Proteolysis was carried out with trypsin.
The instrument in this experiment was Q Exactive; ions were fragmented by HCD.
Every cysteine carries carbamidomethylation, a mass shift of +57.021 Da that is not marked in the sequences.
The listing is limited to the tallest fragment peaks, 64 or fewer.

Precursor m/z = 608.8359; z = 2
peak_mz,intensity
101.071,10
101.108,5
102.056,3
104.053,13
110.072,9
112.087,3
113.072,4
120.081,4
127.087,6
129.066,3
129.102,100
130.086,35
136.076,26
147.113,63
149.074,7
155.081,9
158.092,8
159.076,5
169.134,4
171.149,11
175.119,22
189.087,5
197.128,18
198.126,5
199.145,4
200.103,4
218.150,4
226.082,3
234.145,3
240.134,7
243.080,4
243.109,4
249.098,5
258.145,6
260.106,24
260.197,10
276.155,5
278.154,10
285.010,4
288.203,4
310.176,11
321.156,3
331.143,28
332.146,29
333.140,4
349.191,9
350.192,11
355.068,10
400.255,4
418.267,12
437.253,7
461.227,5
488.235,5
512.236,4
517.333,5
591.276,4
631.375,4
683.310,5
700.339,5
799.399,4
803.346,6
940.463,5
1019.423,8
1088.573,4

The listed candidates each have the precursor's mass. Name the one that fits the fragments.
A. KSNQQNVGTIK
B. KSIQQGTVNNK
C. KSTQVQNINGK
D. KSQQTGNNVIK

Answer: A (KSNQQNVGTIK). Matched b and y fragment ions: 8 for A, 2 for B, 2 for C and 3 for D.

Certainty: confident, 99%
Peak annotations: 101.071 is imm(Q); 101.108 is a1; 129.102 is y1-H2O; 130.086 is y1-NH3; 147.113 is y1; 198.126 is b2-H2O; 240.134 is internal VGT-H2O; 258.145 is internal VGT; 260.197 is y2; 400.255 is y4-H2O; 418.267 is y4; 517.333 is y5; 631.375 is y6; 683.310 is b6-NH3; 700.339 is b6; 799.399 is b7; 940.463 is b9-NH3; 1088.573 is y10